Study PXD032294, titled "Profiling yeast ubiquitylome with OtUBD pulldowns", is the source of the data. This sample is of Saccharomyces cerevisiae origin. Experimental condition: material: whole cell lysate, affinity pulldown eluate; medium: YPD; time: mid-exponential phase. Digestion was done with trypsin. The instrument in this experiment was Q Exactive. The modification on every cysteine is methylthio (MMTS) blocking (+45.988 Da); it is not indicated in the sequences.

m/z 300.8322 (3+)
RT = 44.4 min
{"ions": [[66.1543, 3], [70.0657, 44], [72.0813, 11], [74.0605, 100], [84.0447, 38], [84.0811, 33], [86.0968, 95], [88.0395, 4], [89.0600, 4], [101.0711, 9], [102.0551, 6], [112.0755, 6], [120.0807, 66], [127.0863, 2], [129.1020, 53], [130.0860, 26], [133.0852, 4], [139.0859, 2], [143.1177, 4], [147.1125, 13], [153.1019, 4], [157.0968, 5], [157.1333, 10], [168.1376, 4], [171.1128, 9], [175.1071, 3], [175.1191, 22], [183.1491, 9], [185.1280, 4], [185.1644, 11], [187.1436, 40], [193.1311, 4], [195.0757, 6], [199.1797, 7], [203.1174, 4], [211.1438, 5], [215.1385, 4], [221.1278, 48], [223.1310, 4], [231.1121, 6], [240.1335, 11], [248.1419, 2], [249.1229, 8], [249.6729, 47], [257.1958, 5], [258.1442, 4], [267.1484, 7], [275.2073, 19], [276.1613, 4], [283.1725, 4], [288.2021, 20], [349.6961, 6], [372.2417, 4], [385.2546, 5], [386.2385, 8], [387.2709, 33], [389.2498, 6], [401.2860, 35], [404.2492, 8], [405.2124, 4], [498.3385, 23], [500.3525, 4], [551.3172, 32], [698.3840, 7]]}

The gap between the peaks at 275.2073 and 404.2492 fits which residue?
Measured gap 129.0419 versus residue mass 129.0426: a match to glutamate (E).

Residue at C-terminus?
The residue is lysine (K).

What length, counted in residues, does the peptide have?
Number of residues: 7.

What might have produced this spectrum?
TTFFEKK
Confidence: 99%
Other contenders: none in contention

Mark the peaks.
y1 2+ at 74.06; E-H2O immonium at 84.04; K-NH3 immonium at 84.08; E immonium at 102.06; F immonium at 120.08; y1-H2O at 129.10; y1-NH3 at 130.09; y1 at 147.11; a2 at 175.11; y2-H2O at 257.20; y6 3+ at 267.15; y2 at 275.21; y4 2+ at 276.16; y5 2+ at 349.70; y3-H2O at 386.24; y3 at 404.25; internal FEK at 405.21; y4 at 551.32; y5 at 698.38